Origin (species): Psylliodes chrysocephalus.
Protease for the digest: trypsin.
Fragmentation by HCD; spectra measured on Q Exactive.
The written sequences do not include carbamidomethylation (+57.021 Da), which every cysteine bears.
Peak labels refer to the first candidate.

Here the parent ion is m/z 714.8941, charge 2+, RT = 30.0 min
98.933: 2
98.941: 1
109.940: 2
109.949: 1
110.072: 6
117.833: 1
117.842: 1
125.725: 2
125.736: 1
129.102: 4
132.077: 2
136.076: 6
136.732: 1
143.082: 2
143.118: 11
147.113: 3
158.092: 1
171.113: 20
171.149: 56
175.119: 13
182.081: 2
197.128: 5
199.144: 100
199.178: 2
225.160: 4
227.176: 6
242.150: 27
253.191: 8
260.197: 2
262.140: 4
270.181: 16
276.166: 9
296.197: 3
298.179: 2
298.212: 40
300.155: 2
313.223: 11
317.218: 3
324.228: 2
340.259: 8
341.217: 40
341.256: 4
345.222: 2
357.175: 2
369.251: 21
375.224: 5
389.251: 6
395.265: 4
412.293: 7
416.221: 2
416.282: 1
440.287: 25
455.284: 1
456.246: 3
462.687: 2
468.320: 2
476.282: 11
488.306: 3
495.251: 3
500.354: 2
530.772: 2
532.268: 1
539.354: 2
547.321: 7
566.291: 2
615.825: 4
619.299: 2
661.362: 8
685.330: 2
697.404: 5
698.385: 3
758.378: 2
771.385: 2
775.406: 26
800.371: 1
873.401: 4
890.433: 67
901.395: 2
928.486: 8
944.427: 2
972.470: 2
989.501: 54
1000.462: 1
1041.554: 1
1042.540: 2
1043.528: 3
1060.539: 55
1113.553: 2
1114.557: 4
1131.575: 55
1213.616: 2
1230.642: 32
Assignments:
y1+	175.119
y2+	276.166
y3+	389.251
y4+	476.282
y5+	547.321
y6+	661.362
y7+	775.406
y8+	890.433
y9+	989.501
y9++	495.251
y10+	1060.539
y10++	530.772
y11+	1131.575
y11++	566.291
y12+	1230.642
y12++	615.825
b2+	199.144
b3+	298.212
b4+	369.251
b5+	440.287
b6+	539.354
y1-NH3+	158.092
y7-NH3+	758.378
y8-NH3+	873.401
y9-NH3+	972.470
y11-NH3+	1114.557
y12-NH3+	1213.616
a2+	171.149
a4+	341.256
a5+	412.293
internal AA	143.082
internal VA-CO	143.118
internal VA	171.113
internal VAA	242.150
internal VVA	270.181
internal VVAA	341.217
internal AAVD	357.175
Match: VVVAAVDNNASLTR
Certainty: 99%
Calculated mass: 1427.7732 Da
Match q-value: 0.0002
Source protein: Cytochrome b-c1 complex subunit 2, mitochondrial (PSYICH_LOCUS1411, A0A9P0G6Y1)
Location: 43-56
Organism: Psylliodes chrysocephalus
Order taken from the database: none